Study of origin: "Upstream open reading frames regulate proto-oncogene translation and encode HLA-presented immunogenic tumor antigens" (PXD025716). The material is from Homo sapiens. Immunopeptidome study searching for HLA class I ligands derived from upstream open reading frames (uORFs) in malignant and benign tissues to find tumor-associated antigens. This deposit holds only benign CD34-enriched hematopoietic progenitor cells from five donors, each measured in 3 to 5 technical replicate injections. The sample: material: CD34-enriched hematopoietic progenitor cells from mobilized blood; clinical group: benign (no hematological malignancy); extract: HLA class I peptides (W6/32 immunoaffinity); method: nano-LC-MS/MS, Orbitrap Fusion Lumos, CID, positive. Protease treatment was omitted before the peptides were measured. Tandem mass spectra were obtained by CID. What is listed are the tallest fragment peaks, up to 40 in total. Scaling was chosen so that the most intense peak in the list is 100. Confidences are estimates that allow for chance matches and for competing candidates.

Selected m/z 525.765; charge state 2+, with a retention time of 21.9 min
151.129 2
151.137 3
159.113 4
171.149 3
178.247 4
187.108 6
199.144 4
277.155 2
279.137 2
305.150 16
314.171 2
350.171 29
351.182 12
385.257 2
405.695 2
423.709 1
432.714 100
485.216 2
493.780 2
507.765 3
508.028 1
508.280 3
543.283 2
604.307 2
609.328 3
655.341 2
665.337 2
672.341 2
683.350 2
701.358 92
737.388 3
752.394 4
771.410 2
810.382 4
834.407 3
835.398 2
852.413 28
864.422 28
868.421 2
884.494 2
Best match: SVYPEATQR - 90%
Theoretical neutral mass: 1049.5142 Da | Bonds covered: 3 of 8 | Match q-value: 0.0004 | Protein: Transcriptional regulator ERG (ERG, P11308) | Residues: 235-243 | Measured neutral mass: 1049.515 Da
What each peak is: {"604.307": "y5", "701.358": "y6", "351.182": "y6^2+", "864.422": "y7", "432.714": "y7^2+", "187.108": "b2", "350.171": "b3", "683.350": "y6-H2O", "423.709": "y7-H2O^2+", "159.113": "a2"}